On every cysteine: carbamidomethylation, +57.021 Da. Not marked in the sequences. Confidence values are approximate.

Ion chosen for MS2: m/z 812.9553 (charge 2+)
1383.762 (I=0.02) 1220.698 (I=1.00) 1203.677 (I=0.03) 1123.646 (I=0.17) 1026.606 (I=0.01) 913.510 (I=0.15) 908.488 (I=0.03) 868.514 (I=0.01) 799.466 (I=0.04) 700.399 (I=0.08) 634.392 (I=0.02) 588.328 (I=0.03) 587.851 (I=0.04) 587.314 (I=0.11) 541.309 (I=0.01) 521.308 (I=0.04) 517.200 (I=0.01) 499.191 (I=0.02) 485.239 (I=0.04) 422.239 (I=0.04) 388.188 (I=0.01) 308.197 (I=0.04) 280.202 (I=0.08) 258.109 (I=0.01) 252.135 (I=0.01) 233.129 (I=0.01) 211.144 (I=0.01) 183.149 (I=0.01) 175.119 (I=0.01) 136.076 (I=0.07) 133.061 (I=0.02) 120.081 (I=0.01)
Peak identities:
- imm Y, 136.076
- y1, 175.119
- PI-CO internal, 183.149
- PI internal, 211.144
- PPI internal, 308.197
- b3-NH3, 388.188
- PPIN internal, 422.239
- b4-NH3, 485.239
- PPINV internal, 521.308
- y5, 587.314
- PPINVL internal, 634.392
- y6, 700.399
- y7, 799.466
- b8-NH3, 908.488
- y8, 913.510
- y10, 1123.646
- y11-NH3, 1203.677
- y11, 1220.698
- y12, 1383.762
Best match: QIYPPINVLPSLS(fo)R, low; QIYPPINVLPS(fo)LSR, low
Precursor neutral mass: 1623.896 Da

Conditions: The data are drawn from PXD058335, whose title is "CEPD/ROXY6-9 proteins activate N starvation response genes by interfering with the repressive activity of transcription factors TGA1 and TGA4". Sample origin: Arabidopsis thaliana. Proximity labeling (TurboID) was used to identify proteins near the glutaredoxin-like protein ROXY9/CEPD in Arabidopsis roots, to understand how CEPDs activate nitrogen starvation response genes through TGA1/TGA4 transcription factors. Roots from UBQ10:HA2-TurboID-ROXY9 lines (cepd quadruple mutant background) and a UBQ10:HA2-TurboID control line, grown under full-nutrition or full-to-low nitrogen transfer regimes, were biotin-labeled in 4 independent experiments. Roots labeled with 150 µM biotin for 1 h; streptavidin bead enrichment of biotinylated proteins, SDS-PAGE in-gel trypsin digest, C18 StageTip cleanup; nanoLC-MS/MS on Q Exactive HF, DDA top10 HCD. Conditions of this sample: strain: Col-0; material: root; treatment: biotin 150 µM, 1 h; extract: streptavidin pull-down of biotinylated proteins. Protein digestion was performed with trypsin. Acquired on Q Exactive HF. Fragment m/z values are singly charged equivalents where a charge could be assigned, and as recorded otherwise.